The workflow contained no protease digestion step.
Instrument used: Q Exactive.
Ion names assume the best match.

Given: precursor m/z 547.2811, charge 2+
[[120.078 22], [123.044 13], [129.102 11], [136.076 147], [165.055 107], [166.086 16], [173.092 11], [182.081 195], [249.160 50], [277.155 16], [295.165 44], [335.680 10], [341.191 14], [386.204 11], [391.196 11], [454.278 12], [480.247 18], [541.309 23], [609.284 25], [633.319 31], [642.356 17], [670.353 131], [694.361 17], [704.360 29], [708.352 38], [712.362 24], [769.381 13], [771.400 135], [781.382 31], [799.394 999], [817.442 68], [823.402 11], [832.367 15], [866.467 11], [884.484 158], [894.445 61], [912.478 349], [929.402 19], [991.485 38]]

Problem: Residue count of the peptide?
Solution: The peptide is 9 residues long.

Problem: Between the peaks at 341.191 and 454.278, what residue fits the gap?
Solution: The residue matching the gap of 113.087 is leucine or isoleucine (L/I), residue mass 113.084.

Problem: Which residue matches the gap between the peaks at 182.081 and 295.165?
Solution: The match is leucine or isoleucine (L/I): gap 113.084, residue mass 113.084.

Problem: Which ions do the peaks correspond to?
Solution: 182.08 = y1, 295.17 = y2, 341.19 = b3, 454.28 = b4, 541.31 = b5, 670.35 = b6, 335.68 = b6^2, 799.39 = b7, 912.48 = b8, 277.16 = y2-18, 781.38 = b7-18, 391.20 = b7-18^2, 642.36 = a6, 771.40 = a7, 884.48 = a8, 712.36 = int PRLSEE, 136.08 = imm(Y)

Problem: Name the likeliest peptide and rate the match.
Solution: SPRLSEELY
Match probability: 99%
Lower-ranked matches: none

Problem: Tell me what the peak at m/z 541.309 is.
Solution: That's b5 at m/z 541.309, in other words the first 5 residues (SPRLS), charge 1+.